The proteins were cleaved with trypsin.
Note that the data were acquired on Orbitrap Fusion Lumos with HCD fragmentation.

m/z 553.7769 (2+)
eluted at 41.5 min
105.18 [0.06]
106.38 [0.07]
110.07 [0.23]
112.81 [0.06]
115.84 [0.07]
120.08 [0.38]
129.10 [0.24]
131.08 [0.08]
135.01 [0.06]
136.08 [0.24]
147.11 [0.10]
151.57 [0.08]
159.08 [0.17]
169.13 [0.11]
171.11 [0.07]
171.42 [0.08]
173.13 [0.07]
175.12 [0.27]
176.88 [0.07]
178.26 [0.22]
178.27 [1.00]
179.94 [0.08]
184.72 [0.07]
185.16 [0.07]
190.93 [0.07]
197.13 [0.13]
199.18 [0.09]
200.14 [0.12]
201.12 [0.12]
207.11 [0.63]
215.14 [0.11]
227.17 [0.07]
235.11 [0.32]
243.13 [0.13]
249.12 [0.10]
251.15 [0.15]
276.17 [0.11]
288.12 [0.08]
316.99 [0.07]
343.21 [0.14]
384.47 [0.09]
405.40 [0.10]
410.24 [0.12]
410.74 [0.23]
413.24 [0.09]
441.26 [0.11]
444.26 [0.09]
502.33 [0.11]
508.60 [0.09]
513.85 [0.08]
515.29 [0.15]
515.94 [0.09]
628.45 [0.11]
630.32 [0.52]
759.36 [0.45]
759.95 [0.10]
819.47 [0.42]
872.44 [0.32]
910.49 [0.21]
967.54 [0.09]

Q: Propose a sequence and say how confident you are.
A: SFLEDATPAR, probability 0.99

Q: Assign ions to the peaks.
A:
- 175.12: y1+
- 343.21: y3+
- 444.26: y4+
- 515.29: y5+
- 630.32: y6+
- 759.36: y7+
- 872.44: y8+
- 235.11: b2+
- 207.11: a2+
- 288.12: int. DAT
- 120.08: imm(F)

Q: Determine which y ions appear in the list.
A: y1, y3, y4, y5, y6, y7 and y8.

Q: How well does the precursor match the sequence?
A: Error in ppm: -1.0 (calculated m/z 553.7775).